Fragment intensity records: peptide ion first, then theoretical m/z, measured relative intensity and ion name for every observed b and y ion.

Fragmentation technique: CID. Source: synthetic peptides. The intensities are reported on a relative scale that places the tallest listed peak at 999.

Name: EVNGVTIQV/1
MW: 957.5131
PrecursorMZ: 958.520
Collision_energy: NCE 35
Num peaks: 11
343.161 20 b3
359.229 10 y3
400.183 20 b4
460.277 150 y4
499.251 160 b5
559.345 10 y5
600.299 100 b6
616.366 50 y6
713.383 539 b7
730.409 130 y7
841.441 999 b8

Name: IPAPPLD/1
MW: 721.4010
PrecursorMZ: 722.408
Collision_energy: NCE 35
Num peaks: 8
211.144 10 b2
344.182 100 y3
379.234 50 b4
441.234 999 y4
476.287 20 b5
512.271 120 y5
589.371 120 b6
609.324 100 y6

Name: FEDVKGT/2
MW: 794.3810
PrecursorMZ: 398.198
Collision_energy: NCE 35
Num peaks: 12
120.066 110 y1
277.118 529 b2
305.182 60 y3
324.664 50 y6^2
338.669 10 b6^2
392.145 100 b3
404.250 60 y4
491.214 30 b4
519.277 999 y5
619.309 10 b5
648.320 120 y6
676.330 20 b6

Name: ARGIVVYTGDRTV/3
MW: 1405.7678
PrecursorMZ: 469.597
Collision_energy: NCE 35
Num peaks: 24
219.134 26 y2
228.146 13 b2
249.163 39 b5^2
274.145 26 y5^2
285.167 285 b3
298.698 156 b6^2
324.669 389 y6^2
375.235 52 y3
380.229 350 b7^2
398.251 182 b4
406.201 376 y7^2
430.753 999 b8^2
455.735 52 y8^2
459.264 169 b9^2
490.262 246 y4
497.319 726 b5
516.777 26 b10^2
547.283 921 y5
594.828 117 b11^2
596.388 921 b6
645.352 441 b12^2
648.331 389 y6
759.451 208 b7
811.394 78 y7

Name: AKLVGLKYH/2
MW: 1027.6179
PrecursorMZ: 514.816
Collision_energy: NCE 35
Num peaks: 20
156.077 78 y1
200.139 328 b2
280.663 31 y4^2
313.223 219 b3
319.140 125 y2
355.750 172 b7^2
358.708 203 y6^2
412.292 359 b4
415.250 203 y7^2
437.281 156 b8^2
447.235 562 y3
469.313 125 b5
479.298 312 y8^2
560.319 109 y4
582.397 203 b6
617.341 968 y5
710.492 172 b7
716.409 827 y6
829.493 999 y7
873.556 297 b8

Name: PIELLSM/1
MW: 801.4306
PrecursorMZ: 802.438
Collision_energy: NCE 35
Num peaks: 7
340.187 330 b3
350.174 10 y3
453.271 819 b4
463.258 20 y4
566.355 999 b5
592.301 50 y5
653.387 809 b6

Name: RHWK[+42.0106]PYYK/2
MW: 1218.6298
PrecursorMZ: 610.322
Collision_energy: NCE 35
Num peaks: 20
285.650 100 y4^2
294.167 70 b2
310.176 170 y2
325.680 40 b4^2
370.703 20 y5^2
374.206 50 b5^2
455.738 260 b6^2
463.742 160 y6^2
473.239 40 y3
480.247 100 b3
532.272 50 y7^2
537.269 160 b7^2
570.292 689 y4
650.352 999 b4
740.398 110 y5
747.405 40 b5
910.468 430 b6
926.477 110 y6
1063.536 120 y7
1073.532 320 b7

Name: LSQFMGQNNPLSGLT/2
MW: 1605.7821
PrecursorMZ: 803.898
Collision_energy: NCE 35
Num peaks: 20
290.171 49 y3
329.182 73 b3
377.203 122 y4
476.250 268 b4
587.340 536 y6
607.291 682 b5
664.312 195 b6
701.383 244 y7
792.371 195 b7
815.426 97 y8
906.414 317 b8
943.484 122 y9
1000.506 999 y10
1020.457 536 b9
1117.510 24 b10
1131.546 439 y11
1230.594 415 b11
1278.615 146 y12
1317.626 317 b12
1374.647 487 b13

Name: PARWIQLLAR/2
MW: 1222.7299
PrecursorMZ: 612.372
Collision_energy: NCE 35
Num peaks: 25
175.119 70 y1
246.156 70 y2
300.695 30 y5^2
312.684 30 b5^2
325.198 240 b3
357.237 60 y6^2
359.240 90 y3
376.714 150 b6^2
433.256 190 b7^2
450.277 20 y7^2
472.324 140 y4
489.798 70 b8^2
511.278 160 b4
525.316 60 b9^2
528.327 200 y8^2
563.846 160 y9^2
600.383 250 y5
624.362 130 b5
713.467 390 y6
752.420 270 b6
865.504 320 b7
899.546 999 y7
978.588 310 b8
1049.625 629 b9
1055.647 20 y8

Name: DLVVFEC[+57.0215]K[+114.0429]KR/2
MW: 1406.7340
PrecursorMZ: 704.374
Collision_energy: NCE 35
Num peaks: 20
229.118 240 b2
303.214 60 y2
328.187 380 b3
417.716 40 y5^2
427.255 100 b4
491.250 400 y6^2
540.785 749 y7^2
545.352 90 y3
553.271 10 b8^2
574.324 50 b5
590.319 450 y8^2
617.318 20 b9^2
646.861 809 y9^2
834.425 500 y5
863.397 10 b7
981.493 999 y6
1080.562 500 y7
1105.535 20 b8
1179.630 60 y8
1233.630 70 b9

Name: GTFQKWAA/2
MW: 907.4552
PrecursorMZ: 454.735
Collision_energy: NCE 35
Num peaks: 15
159.076 61 b2
161.092 92 y2
306.145 31 b3
347.171 92 y3
374.692 46 b6^2
375.700 630 y6^2
410.211 999 b7^2
426.224 77 y7^2
434.203 108 b4
475.266 169 y4
562.298 92 b5
603.325 169 y5
748.378 230 b6
750.393 169 y6
819.415 353 b7

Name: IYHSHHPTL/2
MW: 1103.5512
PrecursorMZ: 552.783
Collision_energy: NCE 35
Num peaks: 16
233.150 78 y2
277.155 59 b2
330.202 685 y3
388.185 39 b6^2
414.214 215 b3
414.709 901 y7^2
436.712 78 b7^2
467.261 118 y4
487.236 568 b8^2
496.241 470 y8^2
501.246 98 b4
604.320 98 y5
638.305 137 b5
691.352 255 y6
775.363 999 b6
828.411 196 y7

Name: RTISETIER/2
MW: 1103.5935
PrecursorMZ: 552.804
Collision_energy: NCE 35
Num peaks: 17
175.119 410 y1
258.156 20 b2
294.161 10 b5^2
304.162 30 y2
371.240 40 b3
417.246 20 y3
458.272 50 b4
465.748 30 b8^2
518.293 350 y4
587.315 290 b5
647.336 40 y5
688.362 190 b6
734.368 130 y6
801.446 280 b7
847.452 170 y7
930.489 999 b8
948.500 340 y8